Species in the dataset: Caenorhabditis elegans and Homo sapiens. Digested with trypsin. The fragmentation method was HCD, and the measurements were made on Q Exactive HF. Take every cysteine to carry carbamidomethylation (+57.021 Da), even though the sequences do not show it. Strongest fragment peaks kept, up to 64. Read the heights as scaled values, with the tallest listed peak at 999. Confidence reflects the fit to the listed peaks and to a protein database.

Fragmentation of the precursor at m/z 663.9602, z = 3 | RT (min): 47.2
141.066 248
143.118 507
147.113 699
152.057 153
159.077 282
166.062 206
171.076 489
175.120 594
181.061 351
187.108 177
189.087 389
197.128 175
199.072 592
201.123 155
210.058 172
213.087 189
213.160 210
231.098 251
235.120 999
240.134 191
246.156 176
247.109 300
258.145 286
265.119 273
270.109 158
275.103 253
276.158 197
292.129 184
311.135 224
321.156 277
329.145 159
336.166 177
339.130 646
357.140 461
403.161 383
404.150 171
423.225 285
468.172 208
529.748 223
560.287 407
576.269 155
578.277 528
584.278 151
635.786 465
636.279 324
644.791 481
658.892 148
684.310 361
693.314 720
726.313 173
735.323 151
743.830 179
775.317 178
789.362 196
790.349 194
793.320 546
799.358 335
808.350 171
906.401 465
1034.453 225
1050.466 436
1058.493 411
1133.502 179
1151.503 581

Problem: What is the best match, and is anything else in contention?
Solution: ESGTETPHTGGFNDHFEK, probability 0.99

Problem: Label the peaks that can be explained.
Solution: y1 = 147.113 | y2 = 276.158 | y3 = 423.225 | y4 = 560.287 | y6 = 789.362 | y9 = 1050.466 | y10 = 1151.503 | y10++ = 576.269 | y11++ = 644.791 | y12++ = 693.314 | y13++ = 743.830 | y14++ = 808.350 | y2-H2O = 258.145 | y10-H2O = 1133.502 | y11-H2O++ = 635.786 | y11-NH3++ = 636.279 | y12-H2O++ = 684.310 | y13-NH3++ = 735.323 | y14-H2O++ = 799.358 | b2-H2O = 199.072 | b4-H2O = 357.140 | b15-H2O++ = 775.317 | a2 = 189.087 | internal GT-H2O = 141.066 | internal GT = 159.077 | internal TE-H2O = 213.087 | internal TE = 231.098 | internal PH = 235.120 | internal TPH = 336.166

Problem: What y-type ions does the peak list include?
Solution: y1, y2, y3, y4, y6, y9, y10, y11, y12, y13 and y14.